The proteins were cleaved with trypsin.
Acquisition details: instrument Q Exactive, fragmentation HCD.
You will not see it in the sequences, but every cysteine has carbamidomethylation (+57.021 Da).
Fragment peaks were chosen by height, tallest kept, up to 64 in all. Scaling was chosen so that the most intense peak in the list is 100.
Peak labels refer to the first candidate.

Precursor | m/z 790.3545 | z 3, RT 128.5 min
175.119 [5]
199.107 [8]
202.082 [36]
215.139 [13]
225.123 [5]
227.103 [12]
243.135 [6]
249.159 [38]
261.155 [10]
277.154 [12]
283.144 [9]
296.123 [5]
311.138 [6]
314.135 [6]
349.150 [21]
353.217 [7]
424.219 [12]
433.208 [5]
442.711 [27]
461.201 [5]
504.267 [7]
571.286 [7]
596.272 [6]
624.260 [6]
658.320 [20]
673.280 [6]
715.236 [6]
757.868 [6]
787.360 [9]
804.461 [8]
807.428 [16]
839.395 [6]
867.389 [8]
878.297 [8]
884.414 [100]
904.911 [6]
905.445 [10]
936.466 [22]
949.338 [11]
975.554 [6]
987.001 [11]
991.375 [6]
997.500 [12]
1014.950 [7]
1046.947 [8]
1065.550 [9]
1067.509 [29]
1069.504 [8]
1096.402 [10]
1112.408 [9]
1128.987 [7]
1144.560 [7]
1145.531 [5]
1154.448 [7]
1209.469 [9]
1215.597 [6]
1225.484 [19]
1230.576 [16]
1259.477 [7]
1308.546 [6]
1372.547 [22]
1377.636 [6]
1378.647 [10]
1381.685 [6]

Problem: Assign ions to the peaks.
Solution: y2 261.155; y3 424.219; y4 571.286; y5 658.320; y6 787.360; y7 884.414; y7^2 442.711; y8 997.500; y9 1144.560; y10 1215.597; y11 1378.647; y17^2 1046.947; b2 277.154; b8 991.375; b9 1154.448; b10 1225.484; b11 1372.547; y7-17 867.389; y17-64^2 1014.950; b11-64 1308.546; a2 249.159; int PE-28 199.107; int PE 227.103; int FY-28 283.144; int PES-18 296.123; int FY 311.138; int PES 314.135; int PESF 461.201; int PESFY 624.260

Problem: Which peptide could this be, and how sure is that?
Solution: IYDADM[Oxidation]HEYAFLPESFYNK (prob. 0.99)
Looks chimeric with: SNFYMEGFVEEVK (2+), giving b2 202.082; b3 349.150; y4 504.267; y7 807.428; y8 936.466; y9 1067.509; y10 1230.576; y11 1377.636